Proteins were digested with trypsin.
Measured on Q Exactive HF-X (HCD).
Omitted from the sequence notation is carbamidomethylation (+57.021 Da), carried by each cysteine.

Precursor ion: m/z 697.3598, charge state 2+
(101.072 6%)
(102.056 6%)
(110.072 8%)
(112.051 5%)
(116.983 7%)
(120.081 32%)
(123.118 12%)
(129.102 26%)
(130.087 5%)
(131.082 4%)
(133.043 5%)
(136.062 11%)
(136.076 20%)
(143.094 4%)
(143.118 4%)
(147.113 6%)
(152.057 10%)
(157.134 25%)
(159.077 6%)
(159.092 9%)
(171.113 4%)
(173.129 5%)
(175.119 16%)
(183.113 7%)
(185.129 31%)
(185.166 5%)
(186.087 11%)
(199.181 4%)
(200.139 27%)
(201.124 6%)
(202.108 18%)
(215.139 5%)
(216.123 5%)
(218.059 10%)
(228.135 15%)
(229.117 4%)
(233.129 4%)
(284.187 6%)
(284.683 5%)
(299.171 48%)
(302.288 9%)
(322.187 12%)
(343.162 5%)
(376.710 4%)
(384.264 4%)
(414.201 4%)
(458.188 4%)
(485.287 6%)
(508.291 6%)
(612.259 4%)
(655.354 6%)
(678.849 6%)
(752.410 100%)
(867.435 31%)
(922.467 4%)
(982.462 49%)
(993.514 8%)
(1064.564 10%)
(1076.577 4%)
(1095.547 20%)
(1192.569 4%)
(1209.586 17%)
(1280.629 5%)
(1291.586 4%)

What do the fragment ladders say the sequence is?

The precursor is at m/z 697.3598, its charge is 2+, and its neutral mass is 1392.705 Da.

y series read C-terminus first; origin at water plus a proton (19.018):
y1 175.119: +156.101 = R
y2 322.187: +147.068 = F
y4 508.291: +186.104 = maybe S + V; order not shown
y5 655.354: +147.063 = F
y6 752.410: +97.056 = P
y7 867.435: +115.025 = D
y8 982.462: +115.027 = D
y9 1095.547: +113.085 = L/I
y10 1209.586: +114.039 = N
y11 1280.629: +71.043 = A
Last y ion to whole peptide (MH+): 113.08 = L/I

Here is the b series, read from the N-terminus and starting from a proton (1.007):
b2 185.129: +184.122 = maybe A + L/I; order not shown
b3 299.171: +114.042 = N

These steps get as far as LANLDDPF<gap 186.104>FR, leaving the gaps open. L = Leu or Ile.

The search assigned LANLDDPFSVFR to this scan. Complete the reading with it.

Gap 186.104 -> SV (186.100)
Its calculated mass is 1392.704 Da, and the precursor gives 1392.705.

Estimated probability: 99%
Assignments:
| m/z | ion |
|---|---|
| 120.081 | imm(F) |
| 157.134 | a2 |
| 175.119 | y1 |
| 185.129 | b2 |
| 186.087 | internal-AN |
| 200.139 | internal-NL-CO |
| 201.124 | internal-LD-CO |
| 228.135 | internal-NL |
| 229.117 | internal-LD |
| 299.171 | b3 |
| 322.187 | y2 |
| 343.162 | internal-NLD |
| 376.710 | y6(2+) |
| 414.201 | internal-ANLD |
| 458.188 | internal-NLDD |
| 508.291 | y4 |
| 655.354 | y5 |
| 752.410 | y6 |
| 867.435 | y7 |
| 982.462 | y8 |
| 1095.547 | y9 |
| 1192.569 | y10-NH3 |
| 1209.586 | y10 |
| 1280.629 | y11 |